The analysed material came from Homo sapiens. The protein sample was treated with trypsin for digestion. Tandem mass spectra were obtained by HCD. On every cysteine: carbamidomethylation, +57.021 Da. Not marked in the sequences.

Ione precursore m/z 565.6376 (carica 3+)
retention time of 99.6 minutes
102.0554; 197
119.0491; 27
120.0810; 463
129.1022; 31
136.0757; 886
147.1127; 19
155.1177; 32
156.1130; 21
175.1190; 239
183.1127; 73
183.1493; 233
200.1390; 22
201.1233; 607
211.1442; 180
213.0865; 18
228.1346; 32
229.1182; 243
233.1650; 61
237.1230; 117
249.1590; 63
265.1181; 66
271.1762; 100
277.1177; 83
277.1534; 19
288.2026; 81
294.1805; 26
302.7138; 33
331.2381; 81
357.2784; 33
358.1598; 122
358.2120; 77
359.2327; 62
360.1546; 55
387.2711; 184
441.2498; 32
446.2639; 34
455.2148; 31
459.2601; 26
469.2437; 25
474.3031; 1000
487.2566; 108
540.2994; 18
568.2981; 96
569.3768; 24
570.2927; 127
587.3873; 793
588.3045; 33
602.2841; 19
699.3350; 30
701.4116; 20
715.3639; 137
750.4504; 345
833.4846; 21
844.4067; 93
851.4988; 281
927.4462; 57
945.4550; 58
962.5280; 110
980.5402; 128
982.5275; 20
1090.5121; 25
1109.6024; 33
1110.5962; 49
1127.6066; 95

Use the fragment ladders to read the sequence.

The precursor sits at m/z 565.6376 with charge 3+, so the neutral mass is 1693.891 Da.

y-ion series, C-terminus onward, starting at 19.018 (water plus a proton):
y1 175.1190: +156.1012 = R
y2 288.2026: +113.0836 = L/I
y3 387.2711: +99.0685 = V
y4 474.3031: +87.0320 = S
y5 587.3873: +113.0842 = L/I
y6 750.4504: +163.0631 = Y
y7 851.4988: +101.0484 = T
y8 980.5402: +129.0414 = E
y9 1127.6066: +147.0664 = F
Whole peptide (MH+) minus the last y ion: 567.29 = an unresolved gap

b ladder from the N-terminus, baseline proton = 1.007:
b2 229.1182: +228.1109 = maybe D + L/I, or E + V, or M + P; order not shown
b3 358.1598: +129.0416 = E
b4 455.2148: +97.0550 = P
b5 568.2981: +113.0833 = L/I
b6 715.3639: +147.0658 = F
b7 844.4067: +129.0428 = E
b8 945.4550: +101.0483 = T

These singly charged ions give only part of the sequence: {228.1109}EPLFETYLSVLR. L = Leu or Ile.

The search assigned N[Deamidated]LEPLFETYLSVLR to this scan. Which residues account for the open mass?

- N[Deamidated]L: calculated 228.111, observed 228.1109
The whole peptide comes to 1693.893 Da, against 1693.891 measured.

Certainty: 0.99
Annotated peaks:
| m/z | ion |
|---|---|
| 102.0554 | imm. E |
| 120.0810 | imm. F |
| 136.0757 | imm. Y |
| 175.1190 | y1 |
| 183.1493 | int. PL-CO |
| 201.1233 | a2 |
| 211.1442 | int. PL |
| 229.1182 | b2 |
| 237.1230 | int. TY-CO |
| 249.1590 | int. YL-CO |
| 265.1181 | int. TY |
| 271.1762 | y2-NH3 |
| 277.1177 | int. FE |
| 277.1534 | int. YL |
| 288.2026 | y2 |
| 358.1598 | b3 |
| 358.2120 | int. PLF |
| 387.2711 | y3 |
| 455.2148 | b4 |
| 474.3031 | y4 |
| 487.2566 | int. EPLF |
| 540.2994 | a5 |
| 568.2981 | b5 |
| 569.3768 | y5-H2O |
| 587.3873 | y5 |
| 588.3045 | int. PLFET |
| 715.3639 | b6 |
| 750.4504 | y6 |
| 833.4846 | y7-H2O |
| 844.4067 | b7 |
| 851.4988 | y7 |
| 927.4462 | b8-H2O |
| 945.4550 | b8 |
| 962.5280 | y8-H2O |
| 980.5402 | y8 |
| 1090.5121 | b9-H2O |
| 1109.6024 | y9-H2O |
| 1127.6066 | y9 |